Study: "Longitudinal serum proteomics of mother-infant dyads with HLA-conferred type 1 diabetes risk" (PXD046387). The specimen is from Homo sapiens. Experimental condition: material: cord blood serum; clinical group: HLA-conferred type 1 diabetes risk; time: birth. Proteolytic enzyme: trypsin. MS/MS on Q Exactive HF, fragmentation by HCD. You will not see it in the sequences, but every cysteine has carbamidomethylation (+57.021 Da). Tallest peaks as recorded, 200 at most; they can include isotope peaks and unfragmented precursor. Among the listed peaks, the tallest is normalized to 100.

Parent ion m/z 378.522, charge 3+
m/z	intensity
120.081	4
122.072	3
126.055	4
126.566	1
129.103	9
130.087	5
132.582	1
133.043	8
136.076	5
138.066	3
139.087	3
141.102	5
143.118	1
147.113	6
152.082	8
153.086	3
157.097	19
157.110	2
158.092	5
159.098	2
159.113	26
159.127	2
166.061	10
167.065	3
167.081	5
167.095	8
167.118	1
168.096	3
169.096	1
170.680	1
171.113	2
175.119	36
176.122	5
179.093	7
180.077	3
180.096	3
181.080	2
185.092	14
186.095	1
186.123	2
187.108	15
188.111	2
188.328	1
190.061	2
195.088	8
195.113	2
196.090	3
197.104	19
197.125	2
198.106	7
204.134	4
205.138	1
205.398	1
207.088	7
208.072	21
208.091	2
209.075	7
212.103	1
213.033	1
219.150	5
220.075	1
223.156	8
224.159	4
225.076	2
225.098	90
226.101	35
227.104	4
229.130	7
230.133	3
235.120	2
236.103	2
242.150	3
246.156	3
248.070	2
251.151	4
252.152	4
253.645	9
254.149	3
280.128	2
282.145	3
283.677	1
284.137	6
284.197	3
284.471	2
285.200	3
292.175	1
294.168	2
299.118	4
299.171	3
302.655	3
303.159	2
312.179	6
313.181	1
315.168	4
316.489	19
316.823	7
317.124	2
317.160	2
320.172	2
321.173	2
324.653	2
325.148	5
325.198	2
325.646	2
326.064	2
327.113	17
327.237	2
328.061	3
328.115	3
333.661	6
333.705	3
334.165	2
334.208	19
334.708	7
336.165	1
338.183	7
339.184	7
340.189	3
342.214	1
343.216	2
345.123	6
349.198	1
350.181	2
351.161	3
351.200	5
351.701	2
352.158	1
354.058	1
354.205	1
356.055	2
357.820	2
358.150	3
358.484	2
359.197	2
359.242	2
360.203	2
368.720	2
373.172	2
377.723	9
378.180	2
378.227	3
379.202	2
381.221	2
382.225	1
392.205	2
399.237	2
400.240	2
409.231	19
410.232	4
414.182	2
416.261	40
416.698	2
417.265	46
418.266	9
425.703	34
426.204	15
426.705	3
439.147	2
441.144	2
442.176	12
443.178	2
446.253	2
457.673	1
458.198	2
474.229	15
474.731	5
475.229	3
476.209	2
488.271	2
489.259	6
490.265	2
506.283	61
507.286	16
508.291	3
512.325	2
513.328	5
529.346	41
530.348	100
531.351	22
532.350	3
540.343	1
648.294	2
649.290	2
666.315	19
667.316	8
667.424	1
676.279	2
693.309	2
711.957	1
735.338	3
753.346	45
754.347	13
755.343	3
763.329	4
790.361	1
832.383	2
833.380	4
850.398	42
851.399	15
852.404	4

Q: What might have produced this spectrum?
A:
1. VSPPSCPPHR [99%]

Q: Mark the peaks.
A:
175.119: y1
312.179: y2
409.231: y3
506.283: y4
253.645: y4^2
666.315: y5
333.661: y5^2
753.346: y6
850.398: y7
425.703: y7^2
284.137: y7^3
474.229: y8^2
316.489: y8^3
187.108: b2
157.110: y1-H2O
158.092: y1-NH3
294.168: y2-H2O
392.205: y3-NH3
488.271: y4-H2O
489.259: y4-NH3
649.290: y5-NH3
325.148: y5-NH3^2
735.338: y6-H2O
832.383: y7-H2O
833.380: y7-NH3
416.698: y7-H2O^2
169.096: b2-H2O
159.113: a2
282.145: internal SPP
327.113: internal PSC-H2O
345.123: internal PSC
442.176: internal PPSC
133.043: Imm-C(cam)
176.122: y1 M+1
188.111: b2 M+1
254.149: y4^2 M+1
284.471: y7^3 M+1
313.181: y2 M+1
316.823: y8^3 M+1
317.160: y8^3 M+2
328.115: internal PSC-H2O M+1
334.165: y5^2 M+1
410.232: y3 M+1
426.204: y7^2 M+1
426.705: y7^2 M+2
443.178: internal PPSC M+1
474.731: y8^2 M+1
475.229: y8^2 M+2
490.265: y4-NH3 M+1
507.286: y4 M+1
508.291: y4 M+2
667.316: y5 M+1
754.347: y6 M+1
851.399: y7 M+1
852.404: y7 M+2